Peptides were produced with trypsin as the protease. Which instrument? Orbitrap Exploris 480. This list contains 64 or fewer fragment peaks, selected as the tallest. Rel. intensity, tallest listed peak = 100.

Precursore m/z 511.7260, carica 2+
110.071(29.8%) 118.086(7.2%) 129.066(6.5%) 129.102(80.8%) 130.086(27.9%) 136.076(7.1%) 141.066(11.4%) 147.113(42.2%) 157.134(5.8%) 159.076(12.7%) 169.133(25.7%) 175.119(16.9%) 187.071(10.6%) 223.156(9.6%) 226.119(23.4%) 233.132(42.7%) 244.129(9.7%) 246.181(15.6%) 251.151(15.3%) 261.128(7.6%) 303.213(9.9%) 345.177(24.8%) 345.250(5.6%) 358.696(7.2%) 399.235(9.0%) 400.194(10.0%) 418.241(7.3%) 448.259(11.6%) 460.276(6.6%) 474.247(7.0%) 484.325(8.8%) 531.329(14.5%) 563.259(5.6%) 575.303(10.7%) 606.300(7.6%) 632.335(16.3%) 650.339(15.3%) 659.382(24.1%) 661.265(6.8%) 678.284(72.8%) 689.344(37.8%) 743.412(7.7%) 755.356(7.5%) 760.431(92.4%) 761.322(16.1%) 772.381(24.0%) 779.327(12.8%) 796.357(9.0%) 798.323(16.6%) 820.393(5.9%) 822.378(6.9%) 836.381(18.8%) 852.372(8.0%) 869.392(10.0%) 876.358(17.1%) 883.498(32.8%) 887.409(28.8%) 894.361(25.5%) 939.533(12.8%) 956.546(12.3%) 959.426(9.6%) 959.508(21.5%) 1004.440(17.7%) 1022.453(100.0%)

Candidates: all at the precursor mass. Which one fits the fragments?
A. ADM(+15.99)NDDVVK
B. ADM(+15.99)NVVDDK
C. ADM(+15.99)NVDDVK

A (ADM(+15.99)NDDVVK). Matching b and y ions: 9 for A, 7 for B and 7 for C.

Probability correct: 99%
Assignments: 129.102 (y1-H2O), 130.086 (y1-NH3), 147.113 (y1), 159.076 (a2), 187.071 (b2), 246.181 (y2), 345.177 (y6++), 345.250 (y3), 460.276 (y4), 575.303 (y5), 689.344 (y6), 772.381 (y7-CH4SO), 836.381 (y7), 887.409 (y8-CH4SO)
Probable second peptide in the scan: M(+15.99)ITQIDRK, 2+, precursor 510.78. Ions: 261.128 (b2), 303.213 (y2), 418.241 (y3), 531.329 (y4), 659.382 (y5), 760.431 (y6)